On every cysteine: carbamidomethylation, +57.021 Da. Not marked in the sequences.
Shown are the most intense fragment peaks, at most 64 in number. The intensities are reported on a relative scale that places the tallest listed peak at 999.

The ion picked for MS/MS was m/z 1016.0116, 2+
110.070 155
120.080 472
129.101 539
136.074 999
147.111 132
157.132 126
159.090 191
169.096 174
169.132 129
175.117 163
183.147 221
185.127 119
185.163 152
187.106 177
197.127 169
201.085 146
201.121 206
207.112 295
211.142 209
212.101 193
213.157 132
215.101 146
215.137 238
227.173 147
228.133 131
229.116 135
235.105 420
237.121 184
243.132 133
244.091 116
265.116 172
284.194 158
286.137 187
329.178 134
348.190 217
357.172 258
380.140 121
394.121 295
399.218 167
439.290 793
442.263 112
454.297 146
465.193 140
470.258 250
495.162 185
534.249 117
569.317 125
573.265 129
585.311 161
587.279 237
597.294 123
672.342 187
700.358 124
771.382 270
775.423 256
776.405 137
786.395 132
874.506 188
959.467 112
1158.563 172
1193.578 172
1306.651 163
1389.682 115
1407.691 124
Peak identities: {"imm(F)": 120.080, "imm(Y)": 136.074, "a2": 207.112, "y2-H2O": 213.157, "b2": 235.105, "internal DGL": 286.137, "b3": 348.190, "internal TYD": 380.140, "internal YDD": 394.121, "b5": 534.249, "b11++": 597.294, "b7": 775.423, "b8": 874.506, "b11": 1193.578, "b12": 1306.651, "b13-H2O": 1389.682, "b13": 1407.691}
First choice: SFIADKIVM(+15.99)DGLTYDDVL
ID confidence: 65%
Competing matches: something else (prob. 35%)

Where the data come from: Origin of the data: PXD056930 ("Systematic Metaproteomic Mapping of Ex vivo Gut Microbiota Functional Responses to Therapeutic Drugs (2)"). Conditions of this sample: organism: human gut metagenome; material: feces (ex vivo cultured gut microbiota). The proteins were cleaved with trypsin. How were the spectra acquired? On Orbitrap Exploris 480, using HCD.